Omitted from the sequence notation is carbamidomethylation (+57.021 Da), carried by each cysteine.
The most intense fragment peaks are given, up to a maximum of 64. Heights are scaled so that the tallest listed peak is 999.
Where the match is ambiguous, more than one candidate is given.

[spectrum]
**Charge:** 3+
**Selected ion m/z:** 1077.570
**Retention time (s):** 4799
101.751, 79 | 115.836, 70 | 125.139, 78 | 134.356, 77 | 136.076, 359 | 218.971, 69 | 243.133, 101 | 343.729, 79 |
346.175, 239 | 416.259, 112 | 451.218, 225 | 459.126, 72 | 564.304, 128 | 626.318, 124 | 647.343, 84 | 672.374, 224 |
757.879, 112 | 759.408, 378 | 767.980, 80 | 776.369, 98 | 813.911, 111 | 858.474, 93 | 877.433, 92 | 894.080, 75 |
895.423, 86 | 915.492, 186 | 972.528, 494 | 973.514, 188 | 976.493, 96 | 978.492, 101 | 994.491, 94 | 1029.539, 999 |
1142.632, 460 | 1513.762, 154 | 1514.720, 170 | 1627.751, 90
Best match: [Gln->pyro-Glu]-QPLELTETVEKFDIYVTVIGGGVSGQAGAIR [firm, 99%]
Mods: cyclisation to pyroglutamate on the N-terminus; Formula: C145H232N36O47; Intensity explained: 75%; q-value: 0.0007; Order not fixed by the main ion series: Q1-E4, T6-T8, E10-K11, F12-D13, Y15-V18, G25-A27, G28-R31
Identified fragments:
m/z 1029.54: y12
m/z 972.53: y11
m/z 1142.63: y13
m/z 759.41: y8
m/z 136.08: imm(Y)
m/z 451.22: b4
m/z 672.37: y7
m/z 915.49: y10
m/z 1513.76: b13
m/z 564.30: b5
m/z 626.32: b11++
m/z 416.26: y4
m/z 813.91: b14++
m/z 243.13: internal-LE
m/z 776.37: b7-H2O
m/z 976.49: b9-H2O
m/z 994.49: b9
m/z 858.47: y9
m/z 877.43: b8-H2O
m/z 895.42: b8
m/z 647.34: b6-H2O

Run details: The protease used was trypsin.